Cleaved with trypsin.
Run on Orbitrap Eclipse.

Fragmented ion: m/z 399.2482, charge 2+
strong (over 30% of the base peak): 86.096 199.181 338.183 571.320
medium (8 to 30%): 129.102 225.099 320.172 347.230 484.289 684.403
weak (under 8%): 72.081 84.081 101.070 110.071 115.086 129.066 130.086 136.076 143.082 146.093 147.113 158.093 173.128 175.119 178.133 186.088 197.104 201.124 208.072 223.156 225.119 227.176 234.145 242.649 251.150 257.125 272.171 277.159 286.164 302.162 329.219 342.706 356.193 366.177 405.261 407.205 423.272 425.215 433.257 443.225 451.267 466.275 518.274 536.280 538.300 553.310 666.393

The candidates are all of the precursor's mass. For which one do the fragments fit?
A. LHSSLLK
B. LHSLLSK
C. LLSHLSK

C, sequence LLSHLSK. Matches among the b and y ions: 7 for A, 8 for B and 11 for C.

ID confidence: almost certain
Fragment annotation:
m/z 86.096: immonium L/I
m/z 338.183: int. LSH
m/z 571.320: y5
m/z 199.181: a2
m/z 225.099: int. SH
m/z 684.403: y6
m/z 347.230: y3
m/z 129.102: y1-H2O
m/z 484.289: y4
m/z 320.172: int. LSH-H2O
m/z 84.081: immonium K-NH3
m/z 110.071: immonium H
m/z 147.113: y1
m/z 451.267: b4
m/z 425.215: int. SHLS
m/z 251.150: int. HL
m/z 234.145: y2
m/z 130.086: y1-NH3
m/z 227.176: b2
m/z 553.310: y5-H2O
m/z 286.164: y5^2+
m/z 423.272: a4
m/z 666.393: y6-H2O
m/z 342.706: y6^2+
m/z 223.156: int. HL-CO
m/z 197.104: int. SH-CO
m/z 201.124: int. LS
m/z 329.219: y3-H2O
m/z 433.257: b4-H2O
m/z 173.128: int. LS-CO
m/z 277.159: y5-H2O^2+
m/z 466.275: y4-H2O
m/z 242.649: y4^2+